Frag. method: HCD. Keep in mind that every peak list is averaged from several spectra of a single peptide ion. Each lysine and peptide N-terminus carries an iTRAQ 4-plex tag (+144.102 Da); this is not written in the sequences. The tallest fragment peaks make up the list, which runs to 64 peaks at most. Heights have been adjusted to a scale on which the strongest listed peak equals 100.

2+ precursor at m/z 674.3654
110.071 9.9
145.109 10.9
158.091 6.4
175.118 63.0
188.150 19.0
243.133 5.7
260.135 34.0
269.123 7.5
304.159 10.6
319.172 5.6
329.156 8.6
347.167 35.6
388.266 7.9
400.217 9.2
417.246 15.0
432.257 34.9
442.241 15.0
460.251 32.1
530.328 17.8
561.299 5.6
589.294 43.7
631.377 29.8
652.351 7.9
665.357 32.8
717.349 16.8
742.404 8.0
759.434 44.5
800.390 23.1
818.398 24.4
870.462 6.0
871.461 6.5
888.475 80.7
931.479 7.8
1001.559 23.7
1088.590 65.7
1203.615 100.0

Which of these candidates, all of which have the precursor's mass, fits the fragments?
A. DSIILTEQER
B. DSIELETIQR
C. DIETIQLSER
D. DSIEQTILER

Candidate D, DSIEQTILER.

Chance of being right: 99%
Labelled peaks: 175.12 y1 | 304.16 y2 | 417.25 y3 | 530.33 y4 | 631.38 y5 | 759.43 y6 | 888.48 y7 | 1001.56 y8 | 1088.59 y9 | 260.14 b1 | 347.17 b2 | 460.25 b3 | 589.29 b4 | 717.35 b5 | 818.40 b6 | 931.48 b7 | 158.09 y1-NH3 | 400.22 y3-NH3 | 742.40 y6-NH3 | 870.46 y7-H2O | 329.16 b2-H2O | 442.24 b3-H2O | 800.39 b6-H2O | 319.17 a2 | 432.26 a3 | 561.30 a4 | 665.36 precursor-H2O^2+ | 243.13 int IE | 145.11 whole tag | 871.46 y7-H2O 13C